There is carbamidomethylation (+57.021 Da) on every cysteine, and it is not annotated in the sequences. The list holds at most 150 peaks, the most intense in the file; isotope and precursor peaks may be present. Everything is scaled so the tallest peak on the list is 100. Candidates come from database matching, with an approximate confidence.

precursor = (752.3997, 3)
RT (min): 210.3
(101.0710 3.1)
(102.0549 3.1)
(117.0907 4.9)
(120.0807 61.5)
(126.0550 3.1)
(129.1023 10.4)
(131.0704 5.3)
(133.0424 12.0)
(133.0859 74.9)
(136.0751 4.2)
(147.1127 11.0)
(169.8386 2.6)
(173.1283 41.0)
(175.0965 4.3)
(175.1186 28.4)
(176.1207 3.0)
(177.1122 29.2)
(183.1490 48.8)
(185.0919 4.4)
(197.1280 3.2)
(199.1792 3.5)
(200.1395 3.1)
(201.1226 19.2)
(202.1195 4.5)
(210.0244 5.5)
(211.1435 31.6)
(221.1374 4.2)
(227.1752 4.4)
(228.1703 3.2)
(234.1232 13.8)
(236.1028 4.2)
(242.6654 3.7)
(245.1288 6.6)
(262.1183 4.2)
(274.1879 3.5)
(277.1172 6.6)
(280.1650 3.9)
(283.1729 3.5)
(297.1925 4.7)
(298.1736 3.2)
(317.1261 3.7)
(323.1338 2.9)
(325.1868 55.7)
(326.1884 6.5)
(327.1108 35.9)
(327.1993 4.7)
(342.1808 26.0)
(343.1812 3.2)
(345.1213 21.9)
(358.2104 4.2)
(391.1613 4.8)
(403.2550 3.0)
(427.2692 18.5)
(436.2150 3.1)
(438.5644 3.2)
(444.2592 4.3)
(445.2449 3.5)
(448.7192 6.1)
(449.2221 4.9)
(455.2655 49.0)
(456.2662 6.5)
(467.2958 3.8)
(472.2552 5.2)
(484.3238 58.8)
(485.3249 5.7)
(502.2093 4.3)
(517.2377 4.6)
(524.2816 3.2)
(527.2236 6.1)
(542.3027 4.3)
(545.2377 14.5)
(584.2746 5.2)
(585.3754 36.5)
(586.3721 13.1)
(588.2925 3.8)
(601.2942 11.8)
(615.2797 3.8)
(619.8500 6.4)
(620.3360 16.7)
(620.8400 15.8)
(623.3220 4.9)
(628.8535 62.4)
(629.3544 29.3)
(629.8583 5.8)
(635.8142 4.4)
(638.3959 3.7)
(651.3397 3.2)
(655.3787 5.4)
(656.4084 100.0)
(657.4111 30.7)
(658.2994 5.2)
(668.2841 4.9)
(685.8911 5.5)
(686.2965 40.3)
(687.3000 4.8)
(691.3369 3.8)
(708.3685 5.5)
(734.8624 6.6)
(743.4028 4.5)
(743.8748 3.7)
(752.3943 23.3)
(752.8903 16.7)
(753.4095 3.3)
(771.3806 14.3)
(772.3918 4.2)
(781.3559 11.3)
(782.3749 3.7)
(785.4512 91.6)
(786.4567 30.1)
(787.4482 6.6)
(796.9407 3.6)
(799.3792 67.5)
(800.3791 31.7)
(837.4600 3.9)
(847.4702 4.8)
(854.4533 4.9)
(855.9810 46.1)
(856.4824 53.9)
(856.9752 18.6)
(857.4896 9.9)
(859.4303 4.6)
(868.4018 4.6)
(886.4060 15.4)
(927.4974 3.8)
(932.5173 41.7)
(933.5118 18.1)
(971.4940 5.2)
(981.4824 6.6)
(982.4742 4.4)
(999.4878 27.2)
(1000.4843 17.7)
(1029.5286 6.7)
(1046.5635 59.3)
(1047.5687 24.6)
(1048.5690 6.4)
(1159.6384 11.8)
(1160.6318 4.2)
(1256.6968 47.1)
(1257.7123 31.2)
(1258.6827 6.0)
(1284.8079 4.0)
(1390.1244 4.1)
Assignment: SLPSCPPFIPLNFEATPIVR 99%
Mods: only the fixed ones
Theoretical neutral mass: 2254.1820 Da
Mass error: -2.1 ppm
Cleavages seen: 14 of 19
Measured neutral mass: 2254.177 Da
Peak identities: 175.12 (y1); 274.19 (y2); 484.32 (y4); 242.67 (y4^2); 585.38 (y5); 656.41 (y6); 785.45 (y7); 932.52 (y8); 1046.56 (y9); 1159.64 (y10); 1256.70 (y11); 628.85 (y11^2); 855.98 (y15^2); 201.12 (b2); 298.17 (b3); 545.24 (b5); 886.41 (b8); 999.49 (b9); 467.30 (y4-NH3); 638.40 (y6-H2O); 1029.53 (y9-NH3); 619.85 (y11-H2O^2); 620.34 (y11-NH3^2); 847.47 (y15-NH3^2); 280.17 (b3-H2O); 527.22 (b5-H2O); 868.40 (b8-H2O); 981.48 (b9-H2O); 173.13 (a2); 971.49 (a9); 183.15 (LP-CO internal); 185.09 (PS internal); 211.14 (LP internal); 234.12 (NF-CO internal); 245.13 (PF internal); 262.12 (NF internal); 277.12 (FE internal); 325.19 (PLN internal); 327.11 (PSC-H2O internal); 342.18 (PPF internal); 345.12 (PSC internal); 358.21 (PFI internal); 391.16 (NFE internal); 455.27 (PPFI internal); 472.26 (PLNF internal); 502.21 (CPPF internal); 601.29 (PLNFE internal); 686.30 (PSCPPF internal); 102.05 (E immonium); 120.08 (F immonium); 133.04 (C(cam) immonium); 176.12 (y1 isotope); 326.19 (PLN internal isotope); 343.18 (PPF internal isotope); 456.27 (PPFI internal isotope); 485.32 (y4 isotope); 620.84 (y11-NH3^2 isotope); 629.35 (y11^2 isotope); 629.86 (y11^2 2nd isotope); 657.41 (y6 isotope); 687.30 (PSCPPF internal isotope); 786.46 (y7 isotope); 856.48 (y15^2 isotope); 1000.48 (b9 isotope); 1047.57 (y9 isotope); 1048.57 (y9 2nd isotope); 1160.63 (y10 isotope)

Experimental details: The sample derives from Homo sapiens. Sample conditions: material: colorectal tissue, microdissected cells (FFPE); clinical group: normal mucosa. The peptide ions were fragmented by HCD.